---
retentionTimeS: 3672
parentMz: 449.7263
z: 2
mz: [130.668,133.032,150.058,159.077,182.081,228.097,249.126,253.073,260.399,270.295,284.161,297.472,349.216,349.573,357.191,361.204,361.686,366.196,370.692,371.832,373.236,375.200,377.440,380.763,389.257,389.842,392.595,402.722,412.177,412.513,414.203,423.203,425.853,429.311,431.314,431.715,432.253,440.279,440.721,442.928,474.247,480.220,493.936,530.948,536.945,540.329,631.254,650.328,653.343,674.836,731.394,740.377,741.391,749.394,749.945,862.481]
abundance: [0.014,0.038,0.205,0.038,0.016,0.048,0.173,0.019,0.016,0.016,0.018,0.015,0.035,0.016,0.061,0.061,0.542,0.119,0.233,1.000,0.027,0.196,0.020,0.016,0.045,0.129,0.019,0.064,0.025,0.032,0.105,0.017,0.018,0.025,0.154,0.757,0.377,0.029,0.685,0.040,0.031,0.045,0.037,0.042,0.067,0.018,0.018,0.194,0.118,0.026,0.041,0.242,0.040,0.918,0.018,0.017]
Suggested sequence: ASSPHGLVM 99%
PTMs: none
Formula: C38H63N11O12S
Theoretical neutral mass: 897.4378 Da
Precursor mass error: +0.2 ppm
Explained intensity: 51%
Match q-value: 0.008
Source protein: Uncharacterized protein C3orf38 (C3orf38, Q5JPI3)
Position in protein: 225-233
Protein's organism: Homo sapiens
Residues the ladder does not order: A1-S2, P4-H5, G6-L7
Assignments: 749.394 -> b8 | 440.721 -> prec-H2O^2+ | 361.686 -> y7-H2O^2+ | 740.377 -> y7 | 370.692 -> y7^2+ | 150.058 -> y1 | 375.200 -> b8^2+ | 650.328 -> b7 | 249.126 -> y2 | 366.196 -> b8-H2O^2+ | 653.343 -> y6 | 228.097 -> b3-H2O | 480.220 -> b5 | 159.077 -> b2

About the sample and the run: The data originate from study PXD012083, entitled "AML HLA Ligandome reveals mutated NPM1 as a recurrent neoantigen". Source species: Homo sapiens. Sample details: material: peripheral blood mononuclear cells; clinical group: acute myeloid leukemia; extract: HLA-bound peptides (immunoprecipitation). Protease: none. Spectra were acquired by CID fragmentation.